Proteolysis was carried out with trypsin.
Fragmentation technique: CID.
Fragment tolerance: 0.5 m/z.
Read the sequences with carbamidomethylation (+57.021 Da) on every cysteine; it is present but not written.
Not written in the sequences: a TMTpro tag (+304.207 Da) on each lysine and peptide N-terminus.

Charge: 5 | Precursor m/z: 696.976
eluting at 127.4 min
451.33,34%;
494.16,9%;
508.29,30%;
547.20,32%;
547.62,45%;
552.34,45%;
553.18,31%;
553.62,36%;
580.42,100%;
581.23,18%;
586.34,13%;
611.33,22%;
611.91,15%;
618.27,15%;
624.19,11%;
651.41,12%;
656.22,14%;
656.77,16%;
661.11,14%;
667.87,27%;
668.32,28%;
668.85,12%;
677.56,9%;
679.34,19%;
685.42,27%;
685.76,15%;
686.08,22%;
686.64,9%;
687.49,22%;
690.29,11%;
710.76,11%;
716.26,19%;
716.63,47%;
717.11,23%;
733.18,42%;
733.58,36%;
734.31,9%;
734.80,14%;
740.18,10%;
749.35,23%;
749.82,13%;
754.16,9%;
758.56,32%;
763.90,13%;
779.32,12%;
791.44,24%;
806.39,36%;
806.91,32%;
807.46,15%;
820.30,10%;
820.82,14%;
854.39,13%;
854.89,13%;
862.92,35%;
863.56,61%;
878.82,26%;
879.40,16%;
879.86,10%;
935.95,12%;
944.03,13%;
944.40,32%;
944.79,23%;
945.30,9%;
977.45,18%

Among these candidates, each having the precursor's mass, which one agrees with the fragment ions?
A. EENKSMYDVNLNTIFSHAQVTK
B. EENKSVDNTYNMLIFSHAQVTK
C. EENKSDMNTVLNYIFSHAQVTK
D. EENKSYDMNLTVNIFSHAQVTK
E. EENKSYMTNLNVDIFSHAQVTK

Candidate C, EENKSDMNTVLNYIFSHAQVTK. Matched fragment ions of the b and y series: 12 for A, 12 for B, 17 for C, 12 for D and 13 for E.

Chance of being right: 99%
Explained peaks: 451.33 (y1), 552.34 (y2), 651.41 (y3), 779.32 (y4 or b8++), 806.39 (y11++), 862.92 (y12++), 944.40 (b19+++)